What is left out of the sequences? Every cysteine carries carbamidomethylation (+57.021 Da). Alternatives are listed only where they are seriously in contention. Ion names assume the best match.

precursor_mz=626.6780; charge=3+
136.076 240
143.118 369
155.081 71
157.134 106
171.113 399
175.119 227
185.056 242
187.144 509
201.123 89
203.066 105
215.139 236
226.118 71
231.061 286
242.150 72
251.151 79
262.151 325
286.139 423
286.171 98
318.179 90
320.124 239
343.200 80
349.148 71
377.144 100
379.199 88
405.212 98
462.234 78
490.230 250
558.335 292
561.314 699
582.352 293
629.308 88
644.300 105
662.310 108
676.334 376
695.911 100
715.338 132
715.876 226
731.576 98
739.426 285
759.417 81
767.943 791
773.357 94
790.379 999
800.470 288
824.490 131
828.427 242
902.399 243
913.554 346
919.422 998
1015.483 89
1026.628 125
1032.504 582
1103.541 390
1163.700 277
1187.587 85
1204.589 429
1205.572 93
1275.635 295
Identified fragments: 175.119 -> y1+, 558.335 -> y5+, 800.470 -> y6+, 913.554 -> y7+, 1026.628 -> y8+, 1163.700 -> y9+, 582.352 -> y9++, 695.911 -> y11++, 739.426 -> y12++, 767.943 -> y13++, 824.490 -> y14++, 231.061 -> b2+, 203.066 -> a2+, 286.139 -> internal DLG
Best hit: DDLGSNIHLLK[GG]GLNVR
ID confidence: very strong
Modified residues: a diglycine remnant of ubiquitin on K11
Elemental formula: C80H136N26O26
Intensity explained: 28%
Bonds covered: 10 of 15
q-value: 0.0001
Protein: Intermediate filament family orphan 2 (Iffo2, Q8R2V2)
Position in protein: 45-60
Species: Mus musculus
Neutral mass: 1877.012 Da

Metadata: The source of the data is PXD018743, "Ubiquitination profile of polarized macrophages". The analysed material came from Mus musculus. Experimental condition: material: macrophages; treatment: vehicle (PBS); extract: K-ε-GG ubiquitin remnant peptide enrichment. Enzyme used for proteolysis: trypsin. MS instrument: Q Exactive | fragmentation: HCD.